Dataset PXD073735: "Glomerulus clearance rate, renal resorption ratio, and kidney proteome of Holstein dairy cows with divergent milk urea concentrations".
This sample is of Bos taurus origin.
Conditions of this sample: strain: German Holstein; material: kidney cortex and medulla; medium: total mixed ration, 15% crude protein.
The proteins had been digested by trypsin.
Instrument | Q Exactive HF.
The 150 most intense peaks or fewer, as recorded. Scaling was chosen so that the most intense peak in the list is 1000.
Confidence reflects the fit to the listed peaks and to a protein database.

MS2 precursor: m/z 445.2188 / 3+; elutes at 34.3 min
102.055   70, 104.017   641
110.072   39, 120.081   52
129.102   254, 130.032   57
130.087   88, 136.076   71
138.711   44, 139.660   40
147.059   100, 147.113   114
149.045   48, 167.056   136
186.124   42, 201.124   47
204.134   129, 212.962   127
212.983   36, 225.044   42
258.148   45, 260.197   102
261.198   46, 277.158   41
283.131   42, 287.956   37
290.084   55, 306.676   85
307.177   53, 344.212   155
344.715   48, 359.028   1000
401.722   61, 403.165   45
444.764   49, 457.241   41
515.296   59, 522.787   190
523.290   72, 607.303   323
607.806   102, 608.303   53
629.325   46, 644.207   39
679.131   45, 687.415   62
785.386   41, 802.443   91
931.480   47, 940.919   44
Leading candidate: C(pam)DLEDERVVGK, 99%
Mods: propionamide on C1
Formula: C54H92N16O21S
Theoretical neutral mass: 1332.6344 Da
Precursor mass error: +0.2 ppm
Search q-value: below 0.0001
Residues the ladder does not order: C1-D2, E6-V9
Fragment assignments: 129.102: y1-18, 522.787: y9^2, 344.212: y6^2, 204.134: y2, 147.113: y1, 147.059: a1, 802.443: y7, 130.087: y1-17, 523.290: y9^2 isotope, 102.055: Imm-E, 687.415: y6, 401.722: y7^2, 290.084: b2, 344.715: y6^2 isotope, 931.480: y8, 403.165: b3, 186.124: y2-18, 457.241: y8-18^2